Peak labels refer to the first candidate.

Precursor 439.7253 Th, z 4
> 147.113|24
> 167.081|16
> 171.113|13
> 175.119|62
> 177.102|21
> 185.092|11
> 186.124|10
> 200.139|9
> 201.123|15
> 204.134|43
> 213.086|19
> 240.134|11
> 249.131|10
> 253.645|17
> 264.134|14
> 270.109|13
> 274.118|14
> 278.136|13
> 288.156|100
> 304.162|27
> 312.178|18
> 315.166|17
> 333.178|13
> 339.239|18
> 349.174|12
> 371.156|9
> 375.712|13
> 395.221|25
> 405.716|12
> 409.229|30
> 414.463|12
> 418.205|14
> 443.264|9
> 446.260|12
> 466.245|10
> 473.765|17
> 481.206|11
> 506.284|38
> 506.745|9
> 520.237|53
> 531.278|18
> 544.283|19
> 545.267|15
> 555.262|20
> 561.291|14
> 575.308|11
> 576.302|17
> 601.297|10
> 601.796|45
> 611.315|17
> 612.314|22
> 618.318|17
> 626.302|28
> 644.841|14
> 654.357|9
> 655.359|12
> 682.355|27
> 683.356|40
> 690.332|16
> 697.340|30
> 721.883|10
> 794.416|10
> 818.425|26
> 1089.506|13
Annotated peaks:
y1: 147.113
y2: 204.134
y3: 333.178
y4: 446.260
y5: 561.291
y6: 690.332
y7: 818.425
y8++: 473.765
y9++: 531.278
y11++: 644.841
y13++: 721.883
y15++++: 414.463
b4: 371.156
y2-H2O: 186.124
y3-H2O: 315.166
a2: 171.113
Leading candidate: TPN[+0.9840]GPNIDKKEDLEGK
Certainty: 95%
Molecular formula: C74H122N20O29
Calculated mass: 1754.8687 Da
Mass error: +2.0 ppm
Bonds covered: 13 of 15
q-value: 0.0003
From protein: Heat shock protein 105 kDa (Hsph1, Q61699)
Residues: 816-831
Organism: Mus musculus

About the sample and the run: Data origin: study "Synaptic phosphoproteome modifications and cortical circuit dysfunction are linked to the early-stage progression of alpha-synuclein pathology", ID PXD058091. The sample material stems from Mus musculus. Cortex homogenized in ammonium bicarbonate with inhibitors, acetone precipitated, reduced/alkylated (iodoethanol), barocycler trypsin digestion, C18 desalting, PolyMAC phosphopeptide enrichment; nanoLC C18 160-min gradient, Orbitrap Fusion Lumos DDA HCD. The sample: strain: C57; material: sensorimotor cortex homogenate; treatment: alpha-synuclein preformed fibrils; time: 3 months post-injection; extract: phosphopeptide enrichment (PolyMAC). Protein digestion was performed with trypsin. Mass spectrometer Orbitrap Fusion Lumos, fragmentation HCD.